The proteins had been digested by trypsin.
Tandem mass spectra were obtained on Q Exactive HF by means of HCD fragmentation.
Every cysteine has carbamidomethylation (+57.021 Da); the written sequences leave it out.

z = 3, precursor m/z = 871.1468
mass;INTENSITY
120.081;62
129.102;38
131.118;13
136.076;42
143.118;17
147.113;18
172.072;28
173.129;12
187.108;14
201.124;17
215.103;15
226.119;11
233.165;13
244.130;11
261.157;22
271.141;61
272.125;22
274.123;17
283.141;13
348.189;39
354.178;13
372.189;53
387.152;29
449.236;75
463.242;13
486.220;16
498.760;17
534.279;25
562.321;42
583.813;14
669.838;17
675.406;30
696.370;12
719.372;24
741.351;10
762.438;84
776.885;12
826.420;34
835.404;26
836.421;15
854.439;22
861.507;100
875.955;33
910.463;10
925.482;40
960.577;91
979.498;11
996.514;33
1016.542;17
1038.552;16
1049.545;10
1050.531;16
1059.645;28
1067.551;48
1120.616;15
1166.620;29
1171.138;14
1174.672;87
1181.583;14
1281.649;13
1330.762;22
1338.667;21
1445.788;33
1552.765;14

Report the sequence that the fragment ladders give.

The precursor is at m/z 871.1468, its charge is 3+, and its neutral mass is 2610.419 Da.

y ions, from the C-terminus, starting at water plus a proton (19.018):
y1 147.113: +128.095 = K
y2 261.157: +114.044 = N
y3 348.189: +87.032 = S
y4 449.236: +101.047 = T
y5 562.321: +113.085 = L/I
y6 675.406: +113.085 = L/I
y7 762.438: +87.032 = S
y8 861.507: +99.069 = V
y9 960.577: +99.070 = V
y10 1059.645: +99.068 = V
y11 1174.672: +115.027 = D
y ion 1330.762: +156.090 = a gap (could be R, or G + V, in either order)
y ion 1445.788: +115.026 = D
Between the last y ion and the whole peptide (MH+): 1165.64 = residues left unassigned

In the b series, reading runs from the N-terminus and begins at a proton (1.007):
b2 172.072: +171.065 = a gap (could be G + N, in either order)
b3 271.141: +99.069 = V
b4 372.189: +101.048 = T
b ion 741.351: +369.162 = residues left unassigned
b ion 854.439: +113.088 = L/I
b ion 925.482: +71.043 = A
b ion 996.514: +71.032 = A
b ion 1067.551: +71.037 = A
b ion 1166.620: +99.069 = V
b ion 1281.649: +115.029 = D
b ion 1338.667: +57.018 = G
b ion 1552.765: +214.098 = a gap (could be D + V, in either order)

The complement of y 1174.672 lies 99.09 from b 1338.667: V

From these steps alone: [171.065 Da]VT[369.162 Da]LAAAVDGVDVVVSLLTSNK. L stands for leucine or isoleucine, which have the same mass.

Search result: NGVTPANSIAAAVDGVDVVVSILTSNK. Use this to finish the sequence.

171.065 = NG (calculated 171.064)
369.162 = PANS (calculated 369.165)
Total: 2610.386 Da calculated, 2610.419 Da from the precursor.

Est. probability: 0.99
Assignments: y8 = 861.507 | y9 = 960.577 | y11 = 1174.672 | y7 = 762.438 | y4 = 449.236 | b3 = 271.141 | b4 = 372.189 | b12 = 1067.551 | y5 = 562.321 | b10 = 925.482 | y3 = 348.189 | y1-H2O = 129.102 | y14 = 1445.788 | b11 = 996.514 | y6 = 675.406 | b13 = 1166.620 | int(DGVD) = 387.152 | y10 = 1059.645 | b2 = 172.072 | y2 = 261.157 | int(VDG) = 272.125 | b9 = 854.439 | y13 = 1330.762 | b15 = 1338.667 | y1 = 147.113 | int(VT) = 201.124 | b12-NH3 = 1050.531 | y23²⁺ = 1120.616 | int(VD) = 215.103 | b9-H2O = 836.421 | y24²⁺ = 1171.138 | b17 = 1552.765 | int(VS) = 187.108 | int(PAN) = 283.141 | b14 = 1281.649 | b4-H2O = 354.178 | int(VT-CO) = 173.129 | y2-NH3 = 244.130 | b8 = 741.351 | b12-H2O = 1049.545